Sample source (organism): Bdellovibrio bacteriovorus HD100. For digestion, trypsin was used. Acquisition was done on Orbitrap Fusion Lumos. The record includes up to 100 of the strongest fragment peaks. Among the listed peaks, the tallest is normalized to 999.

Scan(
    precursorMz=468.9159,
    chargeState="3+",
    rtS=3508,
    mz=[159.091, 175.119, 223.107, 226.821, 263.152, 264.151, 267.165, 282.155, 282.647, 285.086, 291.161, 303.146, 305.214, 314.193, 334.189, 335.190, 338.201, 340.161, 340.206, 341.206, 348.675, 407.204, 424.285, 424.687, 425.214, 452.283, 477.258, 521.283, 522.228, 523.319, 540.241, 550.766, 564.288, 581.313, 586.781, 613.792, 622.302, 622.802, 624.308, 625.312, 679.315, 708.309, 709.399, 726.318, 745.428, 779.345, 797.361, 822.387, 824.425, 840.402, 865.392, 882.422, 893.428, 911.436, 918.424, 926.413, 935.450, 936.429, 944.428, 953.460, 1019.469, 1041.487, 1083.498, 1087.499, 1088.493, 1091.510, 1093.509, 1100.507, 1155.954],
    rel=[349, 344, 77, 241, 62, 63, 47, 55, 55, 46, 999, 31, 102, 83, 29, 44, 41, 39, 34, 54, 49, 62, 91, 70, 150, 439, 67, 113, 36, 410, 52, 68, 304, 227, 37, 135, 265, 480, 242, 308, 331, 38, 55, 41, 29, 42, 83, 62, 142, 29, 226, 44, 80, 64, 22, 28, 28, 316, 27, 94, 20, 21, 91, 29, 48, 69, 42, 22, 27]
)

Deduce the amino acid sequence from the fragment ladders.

The precursor appears at m/z 468.9159 with charge 3+; its neutral mass is 1403.726 Da.

y ladder as read from the C-terminus, with water plus a proton (19.018) as the base:
y1 175.119: +156.101 = R
y? 581.313: +406.194 = a gap of unknown composition
y? 882.422: +301.109 = a gap that fits D + W (order open)
y? 953.460: +71.038 = A
Last y ion to MH+: 451.27 = F with the terminal +304.21

b series, reading in from the N-terminus, initial value a proton (1.007):
b1 452.283: +451.276 = F with the terminal +304.21
b2 523.319: +71.036 = A
b3 709.399: +186.080 = W
b4 824.425: +115.026 = D

So far the sequence reads [TMTpro]-FAWD<gap 406.194>R, with masses in place of the unread parts.

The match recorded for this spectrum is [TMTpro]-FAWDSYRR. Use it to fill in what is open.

406.194 = SYR (calculated 406.196)
The whole peptide comes to 1403.727 Da, against 1403.726 measured.

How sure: 0.99
Matched peaks: [(159.091, "imm(W)"), (175.119, "y1"), (282.155, "y4-H2O++"), (282.647, "y4-NH3++"), (291.161, "y4++"), (305.214, "whole tag"), (314.193, "y2-NH3"), (340.161, "y5-NH3++"), (348.675, "y5++"), (407.204, "int(SYR)"), (424.285, "a1"), (452.283, "b1"), (477.258, "y3-NH3"), (522.228, "int(DSYR)"), (523.319, "b2"), (564.288, "y4-NH3"), (581.313, "y4"), (679.315, "y5-NH3"), (709.399, "b3"), (824.425, "b4"), (865.392, "y6-NH3"), (882.422, "y6"), (935.450, "y7-H2O"), (936.429, "y7-NH3"), (953.460, "y7")]